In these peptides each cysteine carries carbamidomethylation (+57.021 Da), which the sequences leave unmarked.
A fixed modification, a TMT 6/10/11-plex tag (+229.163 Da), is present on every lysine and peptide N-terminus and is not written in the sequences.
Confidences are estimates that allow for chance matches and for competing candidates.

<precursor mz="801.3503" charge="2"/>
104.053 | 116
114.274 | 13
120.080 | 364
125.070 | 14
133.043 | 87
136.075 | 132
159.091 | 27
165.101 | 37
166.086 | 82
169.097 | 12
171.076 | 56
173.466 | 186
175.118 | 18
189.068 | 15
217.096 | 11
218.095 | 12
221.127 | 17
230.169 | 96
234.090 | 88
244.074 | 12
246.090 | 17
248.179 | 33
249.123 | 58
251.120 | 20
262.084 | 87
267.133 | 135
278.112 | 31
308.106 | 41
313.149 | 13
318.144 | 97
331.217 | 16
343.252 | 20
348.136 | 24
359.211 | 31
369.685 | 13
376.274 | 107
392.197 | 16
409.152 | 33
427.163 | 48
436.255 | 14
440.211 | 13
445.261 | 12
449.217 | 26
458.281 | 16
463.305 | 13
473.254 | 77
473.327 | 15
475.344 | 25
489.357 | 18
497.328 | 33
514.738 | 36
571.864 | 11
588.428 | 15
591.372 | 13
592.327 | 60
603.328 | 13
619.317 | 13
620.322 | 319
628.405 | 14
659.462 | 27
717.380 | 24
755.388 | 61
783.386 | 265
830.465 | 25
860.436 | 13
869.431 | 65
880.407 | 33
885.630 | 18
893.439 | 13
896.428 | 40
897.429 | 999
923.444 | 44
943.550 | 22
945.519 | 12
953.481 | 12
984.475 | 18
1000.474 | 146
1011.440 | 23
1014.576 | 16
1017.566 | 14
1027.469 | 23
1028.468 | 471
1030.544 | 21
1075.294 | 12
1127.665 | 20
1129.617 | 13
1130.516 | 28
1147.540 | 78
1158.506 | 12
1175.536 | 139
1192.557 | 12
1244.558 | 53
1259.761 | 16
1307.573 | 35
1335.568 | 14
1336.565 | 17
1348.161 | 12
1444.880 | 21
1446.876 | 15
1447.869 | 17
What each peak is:
  166.086 y1
  267.133 y2
  427.163 y3
  359.211 b1
  473.254 b2
  620.322 b3
  783.386 b4
  897.429 b5
  1028.468 b6
  1175.536 b7
  1335.568 b8
  249.123 y2-H2O
  409.152 y3-H2O
  880.407 b5-NH3
  1011.440 b6-NH3
  1158.506 b7-NH3
  331.217 a1
  445.261 a2
  592.327 a3
  755.388 a4
  869.431 a5
  1000.474 a6
  1147.540 a7
  1307.573 a8
  218.095 int(NM-CO)
  234.090 int(CT-CO)
  244.074 int(CT-H2O)
  246.090 int(NM)
  262.084 int(CT)
  278.112 int(YN)
  308.106 int(FC)
  104.053 imm(M)
  120.080 imm(F)
  133.043 imm(C(cam))
  136.075 imm(Y)
  230.169 whole tag
  1336.565 b8 M+1
ID: ENFYNMFCTF (99%)
Modified residues: only the fixed ones
Calculated mass: 1600.6893 Da
Mass error: -2.0 ppm
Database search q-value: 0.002
From protein: Hedgehog receptor-like protein (CTHT_0043300, G0SAS3)
Position in protein: 120-129
Neutral mass: 1600.686 Da
Peptide ends: one end was not made by the enzyme
Residues whose order the peaks leave open: none

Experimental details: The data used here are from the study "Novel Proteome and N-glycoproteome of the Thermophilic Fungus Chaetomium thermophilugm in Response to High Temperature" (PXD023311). The biological material was derived from Thermochaetoides thermophila. Conditions of this sample: strain: CGMCC 3.17990; material: mycelium; medium: CCM medium; time: 3 days growth; temperature: 30, 50 and 55 °C mixed in one TMT set; fraction: 11. Proteolysis was carried out with trypsin. Instrument = Q Exactive Plus; fragmentation = HCD.